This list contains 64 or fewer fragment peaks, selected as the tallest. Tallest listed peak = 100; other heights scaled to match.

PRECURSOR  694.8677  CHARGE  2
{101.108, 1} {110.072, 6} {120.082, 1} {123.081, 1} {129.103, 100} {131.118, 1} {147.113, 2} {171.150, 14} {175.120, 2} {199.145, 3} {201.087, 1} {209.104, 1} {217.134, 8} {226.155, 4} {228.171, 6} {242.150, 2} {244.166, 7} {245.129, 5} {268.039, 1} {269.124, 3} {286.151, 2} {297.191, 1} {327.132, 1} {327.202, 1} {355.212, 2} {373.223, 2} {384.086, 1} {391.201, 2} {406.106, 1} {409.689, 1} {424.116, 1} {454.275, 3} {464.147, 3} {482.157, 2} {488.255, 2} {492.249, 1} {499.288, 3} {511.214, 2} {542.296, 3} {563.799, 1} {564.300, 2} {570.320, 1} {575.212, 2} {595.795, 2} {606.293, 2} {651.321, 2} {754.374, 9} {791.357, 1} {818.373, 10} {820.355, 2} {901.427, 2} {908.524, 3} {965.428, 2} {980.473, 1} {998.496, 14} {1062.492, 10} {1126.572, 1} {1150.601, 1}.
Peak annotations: y1 = 147.113 | y2 = 244.166 | y3 = 391.201 | y4 = 492.249 | y5 = 606.293 | y7 = 818.373 | y7^2 = 409.689 | y9 = 1062.492 | y10^2 = 595.795 | b2 = 199.145 | y1-H2O = 129.103 | y2-H2O = 226.155 | y3-CH4SO = 327.202 | y5-CH4SO = 542.296 | y7-CH4SO = 754.374 | y9-CH4SO = 998.496 | y10-CH4SO^2 = 563.799 | a2 = 171.150 | int. PDN = 327.132 | int. KPF = 373.223 | int. PDNTM[+15.9949] = 575.212 | immonium K = 101.108 | immonium F = 120.082
Best candidate: VVKPFPDNTM[+15.9949]PK, 0.99
Molecular formula: C63H101N15O18S; Monoisotopic mass: 1387.7170 Da; Share of listed intensity explained: 71%; Backbone bonds with an ion: 8 of 11; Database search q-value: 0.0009; Protein: Putative dihem cytochrome c (NITMOv2_3642, A0A0K2GGR8); Protein positions: 395-406; Taxon: Nitrospira moscoviensis; Cleavage: one end was not made by the enzyme; Order taken from the database: P4-F5, P6-D7

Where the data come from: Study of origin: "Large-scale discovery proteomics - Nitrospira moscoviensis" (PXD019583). This one is from Nitrospira moscoviensis. enzyme=trypsin. The experiment used Q Exactive as its mass spectrometer.